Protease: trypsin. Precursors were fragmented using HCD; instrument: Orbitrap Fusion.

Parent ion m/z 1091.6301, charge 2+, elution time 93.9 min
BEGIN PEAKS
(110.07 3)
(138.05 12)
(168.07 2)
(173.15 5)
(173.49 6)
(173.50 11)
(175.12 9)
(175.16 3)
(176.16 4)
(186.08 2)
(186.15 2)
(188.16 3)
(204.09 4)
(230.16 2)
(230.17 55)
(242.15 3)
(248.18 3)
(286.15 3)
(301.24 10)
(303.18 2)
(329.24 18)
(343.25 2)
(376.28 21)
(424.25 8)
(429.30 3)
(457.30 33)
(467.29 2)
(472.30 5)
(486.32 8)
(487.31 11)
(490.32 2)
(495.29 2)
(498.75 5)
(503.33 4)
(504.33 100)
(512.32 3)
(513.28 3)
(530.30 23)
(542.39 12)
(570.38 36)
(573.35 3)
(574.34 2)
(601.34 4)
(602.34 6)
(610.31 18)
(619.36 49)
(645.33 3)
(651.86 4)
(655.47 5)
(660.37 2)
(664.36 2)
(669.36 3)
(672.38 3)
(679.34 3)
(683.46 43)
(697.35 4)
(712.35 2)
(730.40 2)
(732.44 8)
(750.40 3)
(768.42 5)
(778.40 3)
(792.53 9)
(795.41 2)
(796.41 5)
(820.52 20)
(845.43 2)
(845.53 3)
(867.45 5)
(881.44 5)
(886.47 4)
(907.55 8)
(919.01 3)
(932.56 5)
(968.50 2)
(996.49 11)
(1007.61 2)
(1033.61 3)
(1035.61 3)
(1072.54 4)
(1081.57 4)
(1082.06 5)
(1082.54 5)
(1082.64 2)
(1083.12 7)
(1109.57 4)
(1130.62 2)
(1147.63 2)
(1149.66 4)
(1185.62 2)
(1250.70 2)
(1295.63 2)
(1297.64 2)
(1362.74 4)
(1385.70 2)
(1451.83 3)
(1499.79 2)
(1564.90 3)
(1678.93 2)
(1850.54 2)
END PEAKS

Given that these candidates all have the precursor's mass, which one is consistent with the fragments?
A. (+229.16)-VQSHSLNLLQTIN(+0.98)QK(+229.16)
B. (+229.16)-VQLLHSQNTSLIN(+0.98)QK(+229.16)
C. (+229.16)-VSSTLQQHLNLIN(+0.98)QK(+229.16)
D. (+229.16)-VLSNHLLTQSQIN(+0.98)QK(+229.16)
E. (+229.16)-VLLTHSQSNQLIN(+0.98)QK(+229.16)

(+229.16)-VQLLHSQNTSLIN(+0.98)QK(+229.16), listed as B. b and y ions with a match: 8 for A, 20 for B, 7 for C, 6 for D and 8 for E.

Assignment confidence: 0.99
Marked peaks:
* 110.07 = imm H
* 230.17 = cleaved tag
* 242.15 = internal QL
* 301.24 = a1
* 329.24 = b1
* 376.28 = y1
* 429.30 = a2
* 457.30 = b2
* 486.32 = y2-H2O
* 487.31 = y2-NH3
* 504.33 = y2
* 542.39 = a3
* 570.38 = b3
* 602.34 = y3-NH3
* 619.36 = y3
* 655.47 = a4
* 660.37 = b10-H2O++
* 683.46 = b4
* 732.44 = y4
* 750.40 = y11++
* 792.53 = a5
* 820.52 = b5
* 845.53 = y5
* 907.55 = b6
* 919.01 = y14-NH3++
* 932.56 = y6
* 1007.61 = a7
* 1033.61 = y7
* 1035.61 = b7
* 1083.12 = p-NH3++
* 1130.62 = y8-NH3
* 1149.66 = b8
* 1250.70 = b9
* 1362.74 = y10
* 1499.79 = y11
* 1678.93 = b13